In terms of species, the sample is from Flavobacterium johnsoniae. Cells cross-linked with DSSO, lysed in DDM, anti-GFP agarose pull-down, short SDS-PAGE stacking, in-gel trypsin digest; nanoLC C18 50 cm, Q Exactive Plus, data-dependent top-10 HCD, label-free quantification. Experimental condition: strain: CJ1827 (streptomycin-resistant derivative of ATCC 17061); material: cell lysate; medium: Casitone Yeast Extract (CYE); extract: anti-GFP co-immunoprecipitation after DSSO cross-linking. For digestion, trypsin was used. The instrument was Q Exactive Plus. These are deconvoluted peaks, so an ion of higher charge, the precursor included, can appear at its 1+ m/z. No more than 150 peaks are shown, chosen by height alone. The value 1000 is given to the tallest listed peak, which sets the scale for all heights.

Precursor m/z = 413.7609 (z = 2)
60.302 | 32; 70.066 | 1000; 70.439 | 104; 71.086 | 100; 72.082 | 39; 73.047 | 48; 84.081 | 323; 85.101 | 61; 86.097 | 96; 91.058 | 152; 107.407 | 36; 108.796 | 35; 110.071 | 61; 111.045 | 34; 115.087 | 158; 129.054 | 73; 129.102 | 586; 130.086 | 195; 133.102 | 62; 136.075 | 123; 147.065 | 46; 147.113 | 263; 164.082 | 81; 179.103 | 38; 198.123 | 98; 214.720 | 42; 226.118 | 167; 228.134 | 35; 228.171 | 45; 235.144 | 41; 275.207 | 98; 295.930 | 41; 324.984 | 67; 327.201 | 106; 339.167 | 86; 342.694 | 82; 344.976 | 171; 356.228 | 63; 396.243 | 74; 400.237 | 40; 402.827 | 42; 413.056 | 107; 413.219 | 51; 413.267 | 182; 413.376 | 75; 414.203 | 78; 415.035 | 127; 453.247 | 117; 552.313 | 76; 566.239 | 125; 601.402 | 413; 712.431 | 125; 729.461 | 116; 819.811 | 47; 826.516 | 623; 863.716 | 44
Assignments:
70.07,immonium P
826.52,precursor
129.10,y(1)-H2O
601.40,y(6)
84.08,immonium K-NH3
147.11,y(1)
130.09,y(1)-NH3
226.12,b(2)
712.43,y(7)-NH3
453.25,b(5)
729.46,y(7)
327.20,internal GGIV
275.21,y(2)
198.12,a(2)
86.10,immonium L/I
552.31,b(6)
228.17,internal VK
72.08,immonium V
228.13,internal GGI
Peptide candidates:
1. PQGGIVKK (confidence 98%)
Protein match: Large ribosomal subunit protein uL24 (rplX, A5FMY9); Residues: 55-62; Measured neutral mass: 825.507 Da